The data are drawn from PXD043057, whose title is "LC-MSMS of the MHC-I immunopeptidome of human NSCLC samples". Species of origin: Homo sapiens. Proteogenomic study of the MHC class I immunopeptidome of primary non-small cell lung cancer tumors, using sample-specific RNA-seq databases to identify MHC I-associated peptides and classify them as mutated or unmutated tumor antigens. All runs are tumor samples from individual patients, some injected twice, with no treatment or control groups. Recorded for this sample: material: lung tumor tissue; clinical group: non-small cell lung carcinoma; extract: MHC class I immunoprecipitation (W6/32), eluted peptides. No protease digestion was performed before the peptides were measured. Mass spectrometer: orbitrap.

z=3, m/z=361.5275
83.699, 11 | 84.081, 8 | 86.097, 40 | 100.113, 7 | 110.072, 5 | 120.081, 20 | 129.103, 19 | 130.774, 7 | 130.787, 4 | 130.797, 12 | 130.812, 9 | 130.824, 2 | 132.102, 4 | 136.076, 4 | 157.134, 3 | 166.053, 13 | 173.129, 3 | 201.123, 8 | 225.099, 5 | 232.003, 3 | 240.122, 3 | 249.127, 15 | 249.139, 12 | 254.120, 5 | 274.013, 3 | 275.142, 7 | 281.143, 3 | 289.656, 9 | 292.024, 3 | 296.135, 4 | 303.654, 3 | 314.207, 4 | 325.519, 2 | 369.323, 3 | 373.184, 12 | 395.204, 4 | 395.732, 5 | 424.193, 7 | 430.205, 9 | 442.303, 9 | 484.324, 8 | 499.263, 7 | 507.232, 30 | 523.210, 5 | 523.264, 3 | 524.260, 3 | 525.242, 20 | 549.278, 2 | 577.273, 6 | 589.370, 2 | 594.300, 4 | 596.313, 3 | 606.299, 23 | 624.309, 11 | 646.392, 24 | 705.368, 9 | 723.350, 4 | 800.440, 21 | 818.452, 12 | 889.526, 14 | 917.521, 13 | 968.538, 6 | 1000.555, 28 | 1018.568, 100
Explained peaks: y1 +M(ox) at 166.053, b3 +TRD at 373.184, b4 +G at 430.205, b5 +F at 577.273, b6 +K at 705.368, b7 +L at 818.452, b8 +V at 917.521, y2-CH4SO at 201.123, y3-CH4SO at 314.207, y4-CH4SO at 442.303, y5-CH4SO at 589.370, y6-CH4SO at 646.392, b7-H2O at 800.440, a5 at 549.278, a8 at 889.526, K-NH3 immonium at 84.081, L/I immonium at 86.097, F immonium at 120.081
Candidate: TRDGFKLVM(ox)
Confidence: 99%
Monoisotopic mass: 1081.5590 Da
Error: +1.5 ppm
Bonds covered: 6 of 8
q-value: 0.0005
From protein: Heme oxygenase 1 (HMOX1, P09601)
Taxon: Homo sapiens
Neutral mass: 1081.561 Da
Order not shown by the fragments: T1-D3